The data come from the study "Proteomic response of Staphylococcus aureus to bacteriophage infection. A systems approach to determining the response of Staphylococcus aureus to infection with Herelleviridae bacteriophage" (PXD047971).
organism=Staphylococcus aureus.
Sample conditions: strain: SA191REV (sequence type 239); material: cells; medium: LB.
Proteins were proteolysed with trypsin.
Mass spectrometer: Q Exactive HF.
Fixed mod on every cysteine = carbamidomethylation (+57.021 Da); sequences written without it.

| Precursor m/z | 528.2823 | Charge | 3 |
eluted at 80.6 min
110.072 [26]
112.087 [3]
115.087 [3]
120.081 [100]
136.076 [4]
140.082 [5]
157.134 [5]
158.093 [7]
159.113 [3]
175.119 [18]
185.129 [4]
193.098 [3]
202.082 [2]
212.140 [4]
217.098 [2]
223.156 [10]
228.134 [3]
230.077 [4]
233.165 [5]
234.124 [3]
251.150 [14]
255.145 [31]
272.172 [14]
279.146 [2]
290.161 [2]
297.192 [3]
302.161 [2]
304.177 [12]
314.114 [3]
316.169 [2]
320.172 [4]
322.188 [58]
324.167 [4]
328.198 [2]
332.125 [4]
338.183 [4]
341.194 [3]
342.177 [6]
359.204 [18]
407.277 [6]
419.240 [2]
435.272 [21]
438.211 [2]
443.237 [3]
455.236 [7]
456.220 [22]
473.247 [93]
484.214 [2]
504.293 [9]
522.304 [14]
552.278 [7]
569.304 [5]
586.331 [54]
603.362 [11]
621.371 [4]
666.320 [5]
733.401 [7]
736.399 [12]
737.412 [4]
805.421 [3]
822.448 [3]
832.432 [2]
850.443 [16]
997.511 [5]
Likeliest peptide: AIHISVDNFLNSPR
ID confidence: confident
Other possibilities: n/a
Modified residues: none | Formula: C70H111N21O21 | Precursor mass error: -0.8 ppm | Intensity explained: 88% | Cleavages seen: 12 of 13 | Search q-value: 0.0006 | Source protein: PTS system mannitol-specific EIICB component (mtlA, Q99SA3) | Location: 485-498 | Taxon: Staphylococcus aureus | Stretches of unproven order: A1-I2
Peak labels: 175.119 y1+, 272.172 y2+, 359.204 y3+, 473.247 y4+, 586.331 y5+, 733.401 y6+, 185.129 b2+, 322.188 b3+, 435.272 b4+, 522.304 b5+, 621.371 b6+, 736.399 b7+, 850.443 b8+, 997.511 b9+, 158.093 y1-NH3+, 255.145 y2-NH3+, 341.194 y3-H2O+, 342.177 y3-NH3+, 455.236 y4-H2O+, 456.220 y4-NH3+, 569.304 y5-NH3+, 304.177 b3-H2O+, 504.293 b5-H2O+, 603.362 b6-H2O+, 832.432 b8-H2O+, 157.134 a2+, 407.277 a4+, 822.448 a8+, 202.082 internal-NS, 223.156 internal-IH-CO, 228.134 internal-LN, 230.077 internal-DN, 251.150 internal-IH, 320.172 internal-HIS-H2O, 338.183 internal-HIS, 110.072 imm. H, 112.087 imm. R-NH3, 120.081 imm. F